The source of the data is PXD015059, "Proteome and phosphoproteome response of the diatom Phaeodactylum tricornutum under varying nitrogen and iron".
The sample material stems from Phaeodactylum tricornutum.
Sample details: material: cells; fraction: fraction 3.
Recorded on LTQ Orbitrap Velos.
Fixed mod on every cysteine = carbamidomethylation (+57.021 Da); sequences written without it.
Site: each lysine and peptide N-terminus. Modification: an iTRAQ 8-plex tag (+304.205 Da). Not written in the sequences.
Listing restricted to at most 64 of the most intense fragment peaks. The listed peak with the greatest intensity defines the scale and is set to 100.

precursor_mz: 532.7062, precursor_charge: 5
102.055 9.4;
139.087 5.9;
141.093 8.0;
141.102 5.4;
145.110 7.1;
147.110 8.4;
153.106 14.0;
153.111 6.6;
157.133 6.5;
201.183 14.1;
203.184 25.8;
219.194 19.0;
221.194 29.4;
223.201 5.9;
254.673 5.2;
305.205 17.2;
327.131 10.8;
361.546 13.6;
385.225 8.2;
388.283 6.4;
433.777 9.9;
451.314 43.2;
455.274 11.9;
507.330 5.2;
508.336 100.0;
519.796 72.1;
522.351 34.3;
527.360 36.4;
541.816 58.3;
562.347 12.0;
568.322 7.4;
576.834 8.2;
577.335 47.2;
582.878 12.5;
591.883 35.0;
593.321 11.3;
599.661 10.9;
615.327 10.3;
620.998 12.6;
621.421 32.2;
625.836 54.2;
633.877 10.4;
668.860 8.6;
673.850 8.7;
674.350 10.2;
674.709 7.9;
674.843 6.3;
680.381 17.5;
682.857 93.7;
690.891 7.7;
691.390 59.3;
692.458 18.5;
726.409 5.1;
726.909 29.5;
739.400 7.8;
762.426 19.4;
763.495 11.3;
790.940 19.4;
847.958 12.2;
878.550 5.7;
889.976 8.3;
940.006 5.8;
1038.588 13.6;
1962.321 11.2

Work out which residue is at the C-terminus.
K = lysine.

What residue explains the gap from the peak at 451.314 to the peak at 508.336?
Taking the difference yields 57.022, in agreement with glycine (G), residue mass 57.021.

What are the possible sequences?
- EKTDALDAAGNTTAAIGK | secure

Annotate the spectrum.
y1 451.31
y2 508.34
y2++ 254.67
y3 621.42
y4 692.46
y5 763.50
b2++ 433.78
b4++ 541.82
b5++ 577.34
b6++ 633.88
b7++ 691.39
b8++ 726.91
b9++ 762.43
b10++ 790.94
b11++ 847.96
b12-NH3++ 889.98
b13-H2O++ 940.01
immonium E 102.06

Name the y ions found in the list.
y1, y2, y3, y4 and y5.